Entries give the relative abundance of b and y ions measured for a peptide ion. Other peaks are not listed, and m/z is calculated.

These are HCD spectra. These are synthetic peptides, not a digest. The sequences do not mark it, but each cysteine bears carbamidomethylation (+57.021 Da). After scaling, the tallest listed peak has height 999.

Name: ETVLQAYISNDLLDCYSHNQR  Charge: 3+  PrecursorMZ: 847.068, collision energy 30
175.12|91 = y1
231.10|284 = b2
303.18|107 = y2
330.17|529 = b3
417.22|260 = y3
443.25|155 = b4
482.71|30 = y7(2+)
540.22|63 = y8(2+)
554.28|205 = y4
571.31|57 = b5
596.76|42 = y9(2+)
641.31|356 = y5
653.30|96 = y10(2+)
710.82|64 = y11(2+)
767.84|198 = y12(2+)
804.37|141 = y6
811.35|733 = y13(2+)
867.90|538 = y14(2+)
949.43|780 = y15(2+)
964.41|383 = y7
984.95|999 = y16(2+)
1048.98|352 = y17(2+)
1079.43|446 = y8
1105.52|242 = y18(2+)
1155.05|49 = y19(2+)
1192.52|319 = y9
1305.60|137 = y10
1420.63|69 = y11
1534.67|83 = y12
1621.70|199 = y13
1734.79|48 = y14

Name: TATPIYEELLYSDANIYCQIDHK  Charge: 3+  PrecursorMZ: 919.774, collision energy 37
147.11|164 = y1
173.09|999 = b2
274.14|167 = b3
284.17|616 = y2
399.20|243 = y3
400.69|23 = y6(2+)
482.22|58 = y7(2+)
484.28|22 = b5
512.28|150 = y4
640.34|110 = y5
800.37|391 = y6
963.44|575 = y7
1076.52|135 = y8
1190.56|128 = y9
1261.60|123 = y10
1376.63|81 = y11
1463.66|198 = y12
1626.72|123 = y13
1739.81|62 = y14

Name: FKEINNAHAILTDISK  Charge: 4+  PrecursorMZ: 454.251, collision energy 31
147.11|290 = y1
174.12|28 = y3(2+)
231.63|12 = y4(2+)
234.14|746 = y2
276.17|186 = b2
282.16|54 = y5(2+)
316.67|18 = b5(2+)
318.83|18 = b8(3+)
338.70|14 = y6(2+)
342.51|10 = b9(3+)
347.23|345 = y3
373.70|17 = b6(2+)
405.21|128 = b3
409.21|24 = b7(2+)
462.26|541 = y4
477.74|532 = b8(2+)
513.26|999 = b9(2+)
518.30|52 = b4
534.81|21 = y10(2+)
556.31|163 = y15(3+)
556.63|21 = b15(3+)
563.30|460 = y5
569.80|433 = b10(2+)
591.83|45 = y11(2+)
626.35|93 = b11(2+)
632.34|50 = b5
648.85|36 = y12(2+)
676.39|107 = y6
705.39|15 = y13(2+)
734.38|49 = b13(2+)
746.38|22 = b6
789.47|38 = y7
817.42|70 = b7
860.51|46 = y8
954.48|16 = b8
1025.52|51 = b9
1138.60|11 = b10

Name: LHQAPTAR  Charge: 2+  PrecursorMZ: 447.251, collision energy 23
175.12|34 = y1
251.15|794 = b2
379.21|156 = b3
390.71|574 = y7(2+)
444.26|126 = y4
450.25|52 = b4
515.29|267 = y5
643.35|999 = y6

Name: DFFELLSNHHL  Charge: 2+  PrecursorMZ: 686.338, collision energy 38
132.10|53 = y1
263.10|999 = b2
269.16|779 = y2
360.69|28 = y6(2+)
406.22|293 = y3
410.17|332 = b3
417.24|12 = y7(2+)
520.26|87 = y4
539.21|111 = b4
607.29|387 = y5
652.30|11 = b5
720.38|322 = y6
833.46|205 = y7
962.51|106 = y8
1109.57|48 = y9

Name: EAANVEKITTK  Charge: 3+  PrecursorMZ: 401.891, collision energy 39
147.11|738 = y1
175.11|81 = y3(2+)
201.09|43 = b2
231.65|5 = y4(2+)
248.16|593 = y2
272.12|8 = b3
295.70|47 = y5(2+)
349.21|999 = y3
360.22|26 = y6(2+)
409.75|108 = y7(2+)
462.29|475 = y4
466.77|65 = y8(2+)
485.24|6 = b5
502.29|47 = y9(2+)
590.39|304 = y5
719.43|358 = y6
818.50|105 = y7
932.54|16 = y8

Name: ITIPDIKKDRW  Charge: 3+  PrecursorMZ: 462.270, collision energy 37
205.10|576 = y1
215.14|396 = b2
302.66|41 = y4(2+)
361.20|355 = y2
366.71|158 = y5(2+)
423.25|306 = y6(2+)
476.23|243 = y3
480.77|187 = y7(2+)
529.29|999 = y8(2+)
585.84|51 = y9(2+)
604.32|633 = y4
732.42|532 = y5
845.50|333 = y6
960.53|221 = y7
1057.58|403 = y8

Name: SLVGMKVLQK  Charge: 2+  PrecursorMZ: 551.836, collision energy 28
147.11|248 = y1
201.12|766 = b2
275.17|83 = y2
300.19|136 = b3
357.21|59 = b4
373.73|19 = y6(2+)
388.26|91 = y3
402.24|154 = y7(2+)
451.78|989 = y8(2+)
478.78|9 = b9(2+)
487.32|112 = y4
488.25|32 = b5
508.32|122 = y9(2+)
615.42|132 = y5
715.42|130 = b7
746.46|117 = y6
803.48|999 = y7
828.50|123 = b8
902.55|665 = y8
956.56|139 = b9

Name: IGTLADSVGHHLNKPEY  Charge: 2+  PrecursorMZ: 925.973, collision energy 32
171.11|105 = b2
182.08|18 = y1
272.16|426 = b3
311.12|69 = y2
385.24|43 = b4
408.18|999 = y3
456.28|31 = b5
519.26|26 = y8(2+)
536.27|191 = y4
547.77|9 = y9(2+)
571.31|55 = b6
640.82|44 = y11(2+)
650.31|101 = y5
658.34|63 = b7
658.34|63 = b13(2+)
698.34|28 = y12(2+)
722.39|85 = b14(2+)
733.85|45 = y13(2+)
757.41|15 = b8
763.40|89 = y6
770.92|25 = b15(2+)
790.40|49 = y14(2+)
814.43|12 = b9
835.44|65 = b16(2+)
840.92|24 = y15(2+)
869.43|50 = y16(2+)
900.46|161 = y7
951.49|120 = b10
1037.52|57 = y8
1088.55|161 = b11
1094.54|152 = y9
1193.61|48 = y10
1201.63|97 = b12
1280.64|105 = y11
1315.68|84 = b13
1395.67|100 = y12
1443.77|196 = b14
1466.70|99 = y13
1579.79|15 = y14

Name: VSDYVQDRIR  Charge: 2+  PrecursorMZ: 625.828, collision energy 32
175.12|180 = y1
187.11|47 = b2
288.20|43 = y2
302.13|90 = b3
393.73|19 = y6(2+)
444.30|250 = y3
465.20|98 = b4
475.26|999 = y7(2+)
532.78|109 = y8(2+)
564.27|18 = b5
576.29|123 = y9(2+)
807.35|26 = b7
963.45|59 = b8
1064.55|15 = y8
1076.54|65 = b9

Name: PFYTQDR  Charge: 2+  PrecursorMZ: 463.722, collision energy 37
175.12|729 = y1
245.13|220 = b2
290.15|54 = y2
418.20|87 = y3
519.25|390 = y4
682.32|999 = y5
829.38|795 = y6

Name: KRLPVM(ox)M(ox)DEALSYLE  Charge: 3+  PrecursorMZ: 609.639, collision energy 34
148.06|999 = y1
261.14|406 = y2
398.29|38 = b3
502.26|102 = b8(2+)
566.78|141 = b9(2+)
602.30|422 = b10(2+)
658.84|202 = b11(2+)
702.35|243 = b12(2+)
741.44|53 = b6
783.89|119 = b13(2+)
1203.59|40 = b10

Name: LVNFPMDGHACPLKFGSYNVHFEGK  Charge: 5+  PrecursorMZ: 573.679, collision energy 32
147.11|385 = y1
204.13|508 = y2
213.16|796 = b2
309.16|94 = y5(2+)
327.20|263 = b3
333.18|212 = y3
480.25|329 = y4
497.24|85 = y8(2+)
541.62|108 = y14(3+)
617.30|527 = y5
642.80|275 = y11(2+)
664.32|134 = y17(3+)
683.33|209 = y18(3+)
706.85|220 = y12(2+)
716.37|228 = y6
721.67|250 = y19(3+)
765.35|358 = y20(3+)
797.71|999 = y21(3+)
811.92|393 = y14(2+)
830.42|195 = y7
927.45|188 = y16(2+)
1082.51|226 = b10
1137.53|412 = y10
1284.60|345 = y11